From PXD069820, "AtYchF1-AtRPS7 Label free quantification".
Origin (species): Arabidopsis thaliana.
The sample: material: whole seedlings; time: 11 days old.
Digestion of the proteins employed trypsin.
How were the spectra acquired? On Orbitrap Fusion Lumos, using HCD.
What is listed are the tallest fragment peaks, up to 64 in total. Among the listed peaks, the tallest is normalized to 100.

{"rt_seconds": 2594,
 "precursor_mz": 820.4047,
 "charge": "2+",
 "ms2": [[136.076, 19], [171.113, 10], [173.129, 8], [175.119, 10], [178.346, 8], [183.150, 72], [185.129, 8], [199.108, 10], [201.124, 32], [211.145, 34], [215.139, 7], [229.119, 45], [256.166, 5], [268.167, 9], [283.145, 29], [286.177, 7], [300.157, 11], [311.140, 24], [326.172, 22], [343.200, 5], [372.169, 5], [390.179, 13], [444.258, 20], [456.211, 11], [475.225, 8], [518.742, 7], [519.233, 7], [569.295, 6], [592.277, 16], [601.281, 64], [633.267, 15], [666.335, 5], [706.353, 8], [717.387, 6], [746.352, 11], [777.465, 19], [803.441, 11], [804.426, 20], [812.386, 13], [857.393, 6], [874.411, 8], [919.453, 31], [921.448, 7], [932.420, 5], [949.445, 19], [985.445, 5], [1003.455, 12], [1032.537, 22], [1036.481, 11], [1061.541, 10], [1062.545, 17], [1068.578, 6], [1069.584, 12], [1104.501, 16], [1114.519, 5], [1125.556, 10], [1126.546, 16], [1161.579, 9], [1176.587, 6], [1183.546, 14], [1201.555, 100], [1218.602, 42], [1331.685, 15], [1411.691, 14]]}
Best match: VEPLPTEQLNEHSF
How sure: 99%
Mods: none | Molecular formula: C73H110N18O25 | Calculated mass: 1638.7890 Da | Precursor error: +3.6 ppm | Intensity explained: 39% | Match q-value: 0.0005 | Specificity: one end was not made by the enzyme | Stretches of unproven order: V1-E2, N10-E11, H12-F14
Interpreted peaks: 201.124 a2; 229.119 b2; 326.172 b3; 372.169 y3-H2O; 390.179 y3; 456.211 internal-PTEQ; 569.295 internal-PTEQL; 592.277 y10-H2O^2+; 601.281 y10^2+; 633.267 y5; 706.353 y12^2+; 746.352 y6; 874.411 y7; 985.445 y8-H2O; 1003.455 y8; 1104.501 y9; 1183.546 y10-H2O; 1201.555 y10; 1411.691 y12